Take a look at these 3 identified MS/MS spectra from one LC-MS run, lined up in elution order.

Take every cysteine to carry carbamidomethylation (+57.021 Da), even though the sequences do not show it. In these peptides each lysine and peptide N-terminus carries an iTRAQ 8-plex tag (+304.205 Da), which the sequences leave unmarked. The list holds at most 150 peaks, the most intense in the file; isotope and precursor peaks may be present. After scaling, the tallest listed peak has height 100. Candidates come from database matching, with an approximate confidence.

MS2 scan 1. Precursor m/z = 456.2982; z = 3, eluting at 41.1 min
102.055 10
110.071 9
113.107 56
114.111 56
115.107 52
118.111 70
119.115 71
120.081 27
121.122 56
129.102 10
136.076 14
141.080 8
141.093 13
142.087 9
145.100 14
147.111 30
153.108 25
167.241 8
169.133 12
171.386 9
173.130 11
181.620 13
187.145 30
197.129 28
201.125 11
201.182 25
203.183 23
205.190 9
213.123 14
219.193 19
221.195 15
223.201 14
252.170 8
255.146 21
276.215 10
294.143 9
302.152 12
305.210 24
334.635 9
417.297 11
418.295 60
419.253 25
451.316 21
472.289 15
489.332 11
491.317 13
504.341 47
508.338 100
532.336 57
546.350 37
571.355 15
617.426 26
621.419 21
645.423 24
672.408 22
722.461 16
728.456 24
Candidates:
#1 LAGVTLGK	99%
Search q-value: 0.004
Interpreted peaks: 451.316 (y1) | 508.338 (y2) | 621.419 (y3) | 722.461 (y4) | 418.295 (b1) | 489.332 (b2) | 546.350 (b3) | 645.423 (b4) | 491.317 (y2-NH3) | 728.456 (b5-H2O) | 617.426 (a4) | 305.210 (tag ion) | 113.107 (tag reporter) | 114.111 (tag reporter) | 115.107 (tag reporter) | 118.111 (tag reporter) | 119.115 (tag reporter) | 121.122 (tag reporter)

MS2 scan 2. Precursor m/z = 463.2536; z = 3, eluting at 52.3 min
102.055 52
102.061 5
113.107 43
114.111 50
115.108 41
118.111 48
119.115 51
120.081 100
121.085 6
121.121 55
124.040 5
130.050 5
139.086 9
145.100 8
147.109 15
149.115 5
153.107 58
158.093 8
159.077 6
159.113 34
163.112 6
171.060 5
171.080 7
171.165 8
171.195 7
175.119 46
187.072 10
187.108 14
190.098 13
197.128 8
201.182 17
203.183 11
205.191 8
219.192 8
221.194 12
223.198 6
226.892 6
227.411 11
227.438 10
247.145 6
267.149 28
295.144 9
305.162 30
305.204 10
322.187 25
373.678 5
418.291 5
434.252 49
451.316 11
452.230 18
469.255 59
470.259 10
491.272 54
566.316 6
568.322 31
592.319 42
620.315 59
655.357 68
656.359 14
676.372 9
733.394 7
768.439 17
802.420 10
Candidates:
#1 EGELSVFFR	99%
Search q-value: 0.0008
Interpreted peaks: 175.119 (y1) | 322.187 (y2) | 469.255 (y3) | 568.322 (y4) | 655.357 (y5) | 768.439 (y6) | 434.252 (b1) | 491.272 (b2) | 620.315 (b3) | 733.394 (b4) | 158.093 (y1-NH3) | 305.162 (y2-NH3) | 452.230 (y3-NH3) | 802.420 (b5-H2O) | 592.319 (a3) | 159.077 (internal GE-CO) | 159.113 (internal SV-CO) | 187.072 (internal GE) | 187.108 (internal SV) | 247.145 (internal VF) | 267.149 (internal FF-CO) | 295.144 (internal FF) | 102.055 (immonium E) | 113.107 (tag reporter) | 114.111 (tag reporter) | 115.108 (tag reporter) | 118.111 (tag reporter) | 119.115 (tag reporter) | 121.121 (tag reporter) | 470.259 (y3 M+1) | 656.359 (y5 M+1)

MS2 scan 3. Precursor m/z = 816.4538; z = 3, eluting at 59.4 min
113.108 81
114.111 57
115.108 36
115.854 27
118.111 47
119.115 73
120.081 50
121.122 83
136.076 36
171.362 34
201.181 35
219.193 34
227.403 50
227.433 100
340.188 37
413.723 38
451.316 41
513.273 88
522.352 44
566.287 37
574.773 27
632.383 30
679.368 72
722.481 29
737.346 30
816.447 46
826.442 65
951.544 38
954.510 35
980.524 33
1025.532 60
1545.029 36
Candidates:
#1 M(+15.99)NLFQAVTSALDNSLAK	99%
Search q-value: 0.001
Interpreted peaks: 451.316 (y1) | 522.352 (y2) | 951.544 (y6) | 566.287 (b2) | 679.368 (b3) | 826.442 (b4) | 954.510 (b5) | 1025.532 (b6) | 816.447 (p^3) | 113.108 (tag reporter) | 114.111 (tag reporter) | 115.108 (tag reporter) | 118.111 (tag reporter) | 119.115 (tag reporter) | 121.122 (tag reporter)

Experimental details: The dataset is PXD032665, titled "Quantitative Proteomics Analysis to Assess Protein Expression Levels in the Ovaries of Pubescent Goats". Origin (species): Capra hircus. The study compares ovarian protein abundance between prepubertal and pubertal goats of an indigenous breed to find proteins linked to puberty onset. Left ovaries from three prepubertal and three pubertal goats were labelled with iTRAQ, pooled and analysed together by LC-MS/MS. Conditions of this sample: strain: Anhui white goat; material: ovary; itraq mix: prepubertal and pubertal ovaries. For digestion, trypsin was used. Measured on Q Exactive HF.